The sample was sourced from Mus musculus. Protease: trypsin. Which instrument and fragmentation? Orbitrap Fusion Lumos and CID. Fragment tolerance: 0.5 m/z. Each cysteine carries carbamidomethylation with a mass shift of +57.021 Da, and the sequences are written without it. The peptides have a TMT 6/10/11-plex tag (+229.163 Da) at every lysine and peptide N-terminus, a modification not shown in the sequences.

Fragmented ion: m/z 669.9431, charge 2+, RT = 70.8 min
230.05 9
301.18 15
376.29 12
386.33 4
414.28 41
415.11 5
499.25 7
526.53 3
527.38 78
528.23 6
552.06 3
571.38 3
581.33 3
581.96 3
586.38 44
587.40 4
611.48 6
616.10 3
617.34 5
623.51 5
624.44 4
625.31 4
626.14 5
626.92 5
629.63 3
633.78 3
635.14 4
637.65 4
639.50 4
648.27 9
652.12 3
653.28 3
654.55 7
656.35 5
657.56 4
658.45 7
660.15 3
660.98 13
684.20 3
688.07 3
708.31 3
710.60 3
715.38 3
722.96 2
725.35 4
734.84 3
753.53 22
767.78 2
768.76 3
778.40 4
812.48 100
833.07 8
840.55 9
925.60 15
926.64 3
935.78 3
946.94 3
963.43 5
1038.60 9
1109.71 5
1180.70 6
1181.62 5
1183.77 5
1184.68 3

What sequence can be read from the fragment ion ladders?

Neutral mass 1337.872 Da (precursor m/z 669.9431, 2+).

Take water plus a proton (19.018) as the start and read the y series from the C-terminus:
y1 376.29: +357.27 = K(+229.16)
y3 586.38: +210.09 = a gap that could be L/I + P
y4 715.38: +129.00 = E
y5 812.48: +97.10 = P
y6 925.60: +113.12 = L/I
y7 1038.60: +113.00 = L/I
Taking the last y ion from MH+ leaves 300.28 = A with the terminal +229.16

b ladder from the N-terminus, baseline proton = 1.007:
b1 301.18: +300.17 = A with the terminal +229.16
b2 414.28: +113.10 = L/I
b3 527.38: +113.10 = L/I
b4 624.44: +97.06 = P
b5 753.53: +129.09 = E
Remaining mass between the last b ion and MH+ - H2O: 567.34 = an unassigned stretch

That gives ALLPE[210.09 Da]K; these steps do not settle the rest. Any L could be I.

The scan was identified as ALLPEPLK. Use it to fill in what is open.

PL weighs 210.137, for the gap of 210.09.
The peptide's calculated mass is 1337.869 Da.

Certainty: almost certain
Interpreted peaks: 376.29 [y1], 586.38 [y3], 715.38 [y4], 812.48 [y5], 925.60 [y6], 1038.60 [y7], 301.18 [b1], 414.28 [b2], 527.38 [b3], 624.44 [b4], 753.53 [b5], 386.33 [a2], 660.98 [parent-H2O²⁺], 415.11 [b2+i], 528.23 [b3+i], 587.40 [y3+i], 926.64 [y6+i]